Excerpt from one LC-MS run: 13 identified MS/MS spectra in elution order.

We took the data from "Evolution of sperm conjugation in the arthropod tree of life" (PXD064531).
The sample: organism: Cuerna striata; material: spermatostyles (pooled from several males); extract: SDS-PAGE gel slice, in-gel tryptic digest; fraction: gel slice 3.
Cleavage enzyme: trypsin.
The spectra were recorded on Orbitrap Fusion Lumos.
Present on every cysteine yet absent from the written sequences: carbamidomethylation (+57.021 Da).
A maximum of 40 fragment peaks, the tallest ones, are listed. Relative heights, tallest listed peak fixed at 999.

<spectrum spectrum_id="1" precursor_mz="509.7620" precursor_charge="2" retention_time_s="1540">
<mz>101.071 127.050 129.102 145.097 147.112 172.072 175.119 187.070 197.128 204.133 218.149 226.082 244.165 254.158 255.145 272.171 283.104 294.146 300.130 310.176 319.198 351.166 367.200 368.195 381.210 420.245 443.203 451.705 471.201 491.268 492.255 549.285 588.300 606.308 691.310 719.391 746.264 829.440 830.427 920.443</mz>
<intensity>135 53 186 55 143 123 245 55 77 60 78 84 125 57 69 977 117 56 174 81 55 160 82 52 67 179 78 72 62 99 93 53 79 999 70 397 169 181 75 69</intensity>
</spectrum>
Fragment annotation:
147.112  y_1
218.149  y_2
319.198  y_3
420.245  y_4
549.285  y_5
606.308  y_6
719.391  y_7
172.072  b_2
300.130  b_3
129.102  y_1-18
588.300  y_6-18
829.440  y_8-18
830.427  y_8-17
283.104  b_3-17
187.070  internal-GE
101.071  imm Q
Assignment: GNQIGETTAK
Assignment confidence: secure, 99%
Elemental formula: C41H71N13O17
Mass error: +0.4 ppm
Intensity explained: 50%
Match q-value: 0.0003
Source protein: Leucine-rich repeat-containing protein 34 (g.22984, A0A1B6GN70)

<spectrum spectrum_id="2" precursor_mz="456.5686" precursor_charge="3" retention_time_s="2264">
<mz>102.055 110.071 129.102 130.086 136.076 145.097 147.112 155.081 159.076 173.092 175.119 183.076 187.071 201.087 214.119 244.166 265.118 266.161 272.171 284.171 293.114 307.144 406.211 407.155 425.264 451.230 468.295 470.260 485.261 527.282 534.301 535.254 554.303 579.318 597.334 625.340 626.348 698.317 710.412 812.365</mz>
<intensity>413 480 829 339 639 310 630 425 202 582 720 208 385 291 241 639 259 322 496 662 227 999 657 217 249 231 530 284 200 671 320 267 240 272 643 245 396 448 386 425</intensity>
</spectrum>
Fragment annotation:
175.119  y_1
425.264  y_3
554.303  y_4
625.340  y_5
102.055  imm E
110.071  imm H
Assignment: KIQDEEAEHIR
Assignment confidence: probable, 90%
Elemental formula: C57H94N18O21
Mass error: -0.1 ppm
Intensity explained: 14%
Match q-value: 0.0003
Source protein: Uncharacterized protein (g.16850, A0A1B6FCE2)
Probably co-isolated: VNYEVCK, 2+, precursor 456.22. Ions: y_1 147.112, b_2 214.119, y_2 307.144, y_3 406.211, y_4 535.254, y_5 698.317, y_6 812.365

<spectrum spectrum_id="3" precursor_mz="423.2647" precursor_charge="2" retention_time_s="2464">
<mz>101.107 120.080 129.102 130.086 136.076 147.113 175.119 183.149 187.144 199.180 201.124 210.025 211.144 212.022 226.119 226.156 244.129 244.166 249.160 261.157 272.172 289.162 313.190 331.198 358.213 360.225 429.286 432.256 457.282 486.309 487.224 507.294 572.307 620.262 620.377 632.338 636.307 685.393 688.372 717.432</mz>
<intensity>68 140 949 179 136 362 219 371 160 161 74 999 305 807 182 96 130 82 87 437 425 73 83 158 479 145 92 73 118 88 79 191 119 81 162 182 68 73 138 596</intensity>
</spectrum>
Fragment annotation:
147.113  y_1
261.157  y_2
360.225  y_3
507.294  y_4
620.377  y_5
717.432  y_6
226.156  b_2
486.309  b_4
129.102  y_1-18
130.086  y_1-17
244.129  y_2-17
101.107  a_1
358.213  internal-PLF
457.282  internal-PLFV
120.080  imm F
Assignment: KPLFVNK
Assignment confidence: secure, 99%
Elemental formula: C41H68N10O9
Mass error: -2.6 ppm
Intensity explained: 44%
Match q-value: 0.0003
Source protein: Uncharacterized protein (g.6961, A0A1B6GQ76)

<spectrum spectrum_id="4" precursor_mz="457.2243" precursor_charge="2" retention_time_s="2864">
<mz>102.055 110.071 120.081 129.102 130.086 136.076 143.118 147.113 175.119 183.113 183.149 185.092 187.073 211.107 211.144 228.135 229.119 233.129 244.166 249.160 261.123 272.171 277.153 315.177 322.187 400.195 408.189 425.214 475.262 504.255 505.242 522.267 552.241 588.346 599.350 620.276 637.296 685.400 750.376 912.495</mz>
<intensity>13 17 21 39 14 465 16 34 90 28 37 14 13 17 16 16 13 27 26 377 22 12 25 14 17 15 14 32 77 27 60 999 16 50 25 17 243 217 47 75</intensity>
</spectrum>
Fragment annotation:
175.119  y_1
425.214  y_3
522.267  y_4
637.296  y_5
750.376  y_6
277.153  b_2
408.189  y_3-17
504.255  y_4-18
505.242  y_4-17
249.160  a_2
229.119  internal-ID
233.129  internal-PY-28
261.123  internal-PY
136.076  imm Y
Assignment: YIDPYSR
Assignment confidence: secure, 99%
Elemental formula: C42H60N10O13
Mass error: -0.1 ppm
Intensity explained: 74%
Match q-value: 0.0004

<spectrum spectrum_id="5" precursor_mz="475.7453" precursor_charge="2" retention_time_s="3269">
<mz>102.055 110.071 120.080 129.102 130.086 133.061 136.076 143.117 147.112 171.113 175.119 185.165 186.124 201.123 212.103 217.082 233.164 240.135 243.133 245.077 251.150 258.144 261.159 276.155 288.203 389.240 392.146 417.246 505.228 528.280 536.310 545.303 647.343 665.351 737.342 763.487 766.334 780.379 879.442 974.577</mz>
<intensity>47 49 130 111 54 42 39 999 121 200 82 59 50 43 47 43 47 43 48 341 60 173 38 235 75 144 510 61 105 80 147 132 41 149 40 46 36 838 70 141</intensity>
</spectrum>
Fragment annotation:
147.112  y_1
276.155  y_2
389.240  y_3
536.310  y_4
665.351  y_5
780.379  y_6
879.442  y_7
171.113  b_2
129.102  y_1-18
130.086  y_1-17
647.343  y_5-18
143.117  a_2
258.144  a_3
217.082  internal-DE-28
233.164  internal-FI-28
243.133  internal-IE
245.077  internal-DE
261.159  internal-FI
392.146  internal-DEF
505.228  internal-DEFI
102.055  imm E
120.080  imm F
Assignment: AVDEFIEK
Assignment confidence: secure, 99%
Elemental formula: C43H67N9O15
Mass error: +0.4 ppm
Intensity explained: 80%
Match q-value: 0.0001
Source protein: 6-phosphogluconate dehydrogenase, decarboxylating (g.11512, A0A1B6F0W7)

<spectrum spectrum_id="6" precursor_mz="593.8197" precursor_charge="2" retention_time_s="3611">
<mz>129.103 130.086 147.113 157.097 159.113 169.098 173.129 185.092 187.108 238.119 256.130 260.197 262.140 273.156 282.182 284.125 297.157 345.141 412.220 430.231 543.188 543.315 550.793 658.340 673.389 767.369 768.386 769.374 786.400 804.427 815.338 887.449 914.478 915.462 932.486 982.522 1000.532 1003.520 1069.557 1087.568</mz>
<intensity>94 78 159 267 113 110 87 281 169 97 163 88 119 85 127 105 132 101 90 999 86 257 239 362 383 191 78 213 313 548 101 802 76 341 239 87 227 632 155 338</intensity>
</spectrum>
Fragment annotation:
147.113  y_1
262.140  y_2
430.231  y_4
543.315  y_5
658.340  y_6
786.400  y_7
887.449  y_8
1000.532  y_9
1087.568  y_10
187.108  b_2
129.103  y_1-18
130.086  y_1-17
412.220  y_4-18
768.386  y_7-18
769.374  y_7-17
982.522  y_9-18
1069.557  y_10-18
169.098  b_2-18
282.182  b_3-18
159.113  a_2
284.125  internal-PAD
345.141  internal-TQD
Assignment: VSLTQDLPADK
Assignment confidence: secure, 99%
Elemental formula: C51H87N13O19
Mass error: +0.6 ppm
Intensity explained: 56%
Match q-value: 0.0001

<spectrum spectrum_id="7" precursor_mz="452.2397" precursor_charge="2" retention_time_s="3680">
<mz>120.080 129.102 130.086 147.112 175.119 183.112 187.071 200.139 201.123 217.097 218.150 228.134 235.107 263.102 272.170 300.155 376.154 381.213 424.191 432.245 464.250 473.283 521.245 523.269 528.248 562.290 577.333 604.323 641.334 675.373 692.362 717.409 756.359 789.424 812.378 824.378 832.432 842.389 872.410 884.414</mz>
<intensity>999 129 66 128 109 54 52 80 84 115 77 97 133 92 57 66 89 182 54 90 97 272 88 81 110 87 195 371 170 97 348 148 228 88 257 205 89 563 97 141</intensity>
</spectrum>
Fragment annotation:
175.119  y_1
473.283  y_4
604.323  y_5
717.409  y_6
832.432  y_7
187.071  b_2
300.155  b_3
Assignment: ADLMNIAR
Assignment confidence: secure, 99%
Elemental formula: C37H66N12O12S
Mass error: +0.5 ppm
Intensity explained: 17%
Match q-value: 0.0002
Source protein: T-complex protein 1 subunit beta (g.11956, A0A1B6GB87)

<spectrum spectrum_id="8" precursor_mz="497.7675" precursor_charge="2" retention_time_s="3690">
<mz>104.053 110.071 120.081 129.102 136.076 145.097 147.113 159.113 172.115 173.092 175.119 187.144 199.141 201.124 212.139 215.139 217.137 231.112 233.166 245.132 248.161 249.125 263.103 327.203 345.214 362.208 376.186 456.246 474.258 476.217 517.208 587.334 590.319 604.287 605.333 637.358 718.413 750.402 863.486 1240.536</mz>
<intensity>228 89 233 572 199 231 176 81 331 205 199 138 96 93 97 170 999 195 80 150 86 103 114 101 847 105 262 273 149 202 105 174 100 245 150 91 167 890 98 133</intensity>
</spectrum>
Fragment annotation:
147.113  y_1
248.161  y_2
345.214  y_3
474.258  y_4
587.334  y_5
750.402  y_6
863.486  y_7
245.132  b_2
129.102  y_1-18
327.203  y_3-18
456.246  y_4-18
217.137  a_2
104.053  imm M
136.076  imm Y
Assignment: MIYLEPTK
Assignment confidence: secure, 99%
Elemental formula: C46H75N9O13S
Mass error: -0.1 ppm
Intensity explained: 55%
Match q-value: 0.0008

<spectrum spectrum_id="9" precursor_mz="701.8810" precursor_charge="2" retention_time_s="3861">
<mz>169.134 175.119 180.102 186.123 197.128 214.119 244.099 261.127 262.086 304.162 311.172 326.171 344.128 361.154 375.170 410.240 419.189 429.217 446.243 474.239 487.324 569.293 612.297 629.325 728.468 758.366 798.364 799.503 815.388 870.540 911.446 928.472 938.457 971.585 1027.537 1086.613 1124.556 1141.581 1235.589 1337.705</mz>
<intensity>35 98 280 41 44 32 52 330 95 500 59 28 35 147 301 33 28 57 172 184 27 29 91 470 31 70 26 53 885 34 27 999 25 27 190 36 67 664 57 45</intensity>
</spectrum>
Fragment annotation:
487.324  y_5
728.468  y_8
799.503  y_9
870.540  y_10
971.585  y_11
1086.613  y_12
Assignment: TSQDTAAAAVAVGLK
Assignment confidence: probable, 90%
Elemental formula: C59H103N17O22
Mass error: +0.8 ppm
Intensity explained: 3%
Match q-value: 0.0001
Source protein: 3-hydroxyacyl-CoA dehydrogenase C-terminal domain-containing protein (g.34300, A0A1B6F8H7)
Probably co-isolated: IM[+15.9949]NVIGEPIDER, 2+, precursor 701.36. Ions: y_1 175.119, b_2 261.127, y_2 304.162, b_3 375.170, y_3 419.189, b_4 474.239, y_5 629.325, y_6 758.366, y_7 815.388, y_8 928.472, y_9 1027.537, y_10 1141.581

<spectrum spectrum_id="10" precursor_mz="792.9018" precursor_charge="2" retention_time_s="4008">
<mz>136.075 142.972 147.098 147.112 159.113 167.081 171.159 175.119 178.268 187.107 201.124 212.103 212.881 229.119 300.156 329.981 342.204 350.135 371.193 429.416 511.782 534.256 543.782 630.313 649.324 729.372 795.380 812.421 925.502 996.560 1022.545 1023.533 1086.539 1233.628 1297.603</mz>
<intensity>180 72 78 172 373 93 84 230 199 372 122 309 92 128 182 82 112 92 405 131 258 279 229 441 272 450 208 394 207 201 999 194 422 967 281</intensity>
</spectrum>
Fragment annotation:
175.119  y_1
630.313  y_5
729.372  y_6
1086.539  y_9
543.782  y_9^2+
649.324  y_11^2+
187.107  b_2
925.502  y_8-64
1022.545  y_9-64
511.782  y_9-64^2+
159.113  a_2
Assignment: SVTPNPLM[+15.9949]VGHNFR
Assignment confidence: probable, 90%
Elemental formula: C69H109N21O20S
Mass error: +0.8 ppm
Intensity explained: 46%
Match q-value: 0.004

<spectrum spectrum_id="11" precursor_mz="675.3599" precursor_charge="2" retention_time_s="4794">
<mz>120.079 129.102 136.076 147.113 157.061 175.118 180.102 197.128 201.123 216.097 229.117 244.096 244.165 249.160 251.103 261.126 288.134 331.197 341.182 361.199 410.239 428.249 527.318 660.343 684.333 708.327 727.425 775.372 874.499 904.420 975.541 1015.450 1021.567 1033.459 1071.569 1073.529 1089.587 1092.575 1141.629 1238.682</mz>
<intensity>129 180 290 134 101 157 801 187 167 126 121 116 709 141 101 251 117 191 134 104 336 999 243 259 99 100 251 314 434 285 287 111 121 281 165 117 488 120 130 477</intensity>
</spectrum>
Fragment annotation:
147.113  y_1
244.165  y_2
331.197  y_3
428.249  y_4
527.318  y_5
727.425  y_7
874.499  y_8
975.541  y_9
1089.587  y_10
261.126  b_2
129.102  y_1-18
410.239  y_4-18
1071.569  y_10-18
197.128  b_2-64
201.123  internal-SI
216.097  internal-NT
120.079  imm F
Assignment: IM[+15.9949]NTFSIVPSPK
Assignment confidence: secure, 99%
Elemental formula: C61H100N14O18S
Mass error: -0.6 ppm
Intensity explained: 53%
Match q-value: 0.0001
Source protein: Tubulin beta chain (g.28965, A0A1B6FQ04)

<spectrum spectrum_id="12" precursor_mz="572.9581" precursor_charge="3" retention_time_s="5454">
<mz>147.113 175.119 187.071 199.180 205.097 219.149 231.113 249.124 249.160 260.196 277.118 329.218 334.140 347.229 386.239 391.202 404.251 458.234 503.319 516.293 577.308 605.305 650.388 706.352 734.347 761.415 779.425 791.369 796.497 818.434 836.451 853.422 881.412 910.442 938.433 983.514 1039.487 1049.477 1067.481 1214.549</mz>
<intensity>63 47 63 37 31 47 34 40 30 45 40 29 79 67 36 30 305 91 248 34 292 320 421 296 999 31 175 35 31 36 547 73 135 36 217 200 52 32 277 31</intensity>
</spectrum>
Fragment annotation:
147.113  y_1
260.196  y_2
347.229  y_3
404.251  y_4
503.319  y_5
650.388  y_6
779.425  y_7
836.451  y_8
983.514  y_9
458.234  b_4
605.305  b_5
734.347  b_6
881.412  b_7
938.433  b_8
1067.481  b_9
1214.549  b_10
329.218  y_3-18
386.239  y_4-18
761.415  y_7-18
818.434  y_8-18
1049.477  b_9-18
577.308  a_5
706.352  a_6
853.422  a_7
910.442  a_8
1039.487  a_9
187.071  internal-GE
205.097  internal-FG
249.124  internal-FE-28
277.118  internal-FE
334.140  internal-EFG
Assignment: VRDSFEFGEFVGSIK
Assignment confidence: secure, 99%
Elemental formula: C79H117N19O24
Mass error: +0.3 ppm
Intensity explained: 94%
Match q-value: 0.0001
Source protein: Peptidase S1 domain-containing protein (g.13647, A0A1B6EV87)

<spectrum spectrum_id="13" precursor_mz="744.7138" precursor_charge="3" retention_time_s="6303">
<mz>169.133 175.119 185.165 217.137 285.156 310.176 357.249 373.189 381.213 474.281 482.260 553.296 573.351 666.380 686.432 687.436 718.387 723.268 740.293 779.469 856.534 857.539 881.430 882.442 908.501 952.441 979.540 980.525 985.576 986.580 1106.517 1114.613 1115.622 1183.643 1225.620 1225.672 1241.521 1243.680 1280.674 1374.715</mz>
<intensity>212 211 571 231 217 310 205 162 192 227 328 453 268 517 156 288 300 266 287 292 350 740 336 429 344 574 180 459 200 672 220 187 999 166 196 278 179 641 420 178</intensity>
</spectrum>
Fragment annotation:
310.176  y_2
381.213  y_3
482.260  y_4
553.296  y_5
666.380  y_6
779.469  y_7
908.501  y_8
979.540  y_9
1183.643  y_11
1280.674  y_12
952.441  b_8
1106.517  b_10
185.165  a_2
Assignment: LVQWCHGAPGFAELLATAYK
Assignment confidence: secure, 99%
Elemental formula: C104H154N26O27S
Mass error: -0.1 ppm
Intensity explained: 34%
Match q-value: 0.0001
Probably co-isolated: IMQEEGLLVLWR, 2+, precursor 743.91. Ions: y_1 175.119, b_3 373.189, y_3 474.281, y_4 573.351, y_5 686.432, y_7 856.534, y_8 985.576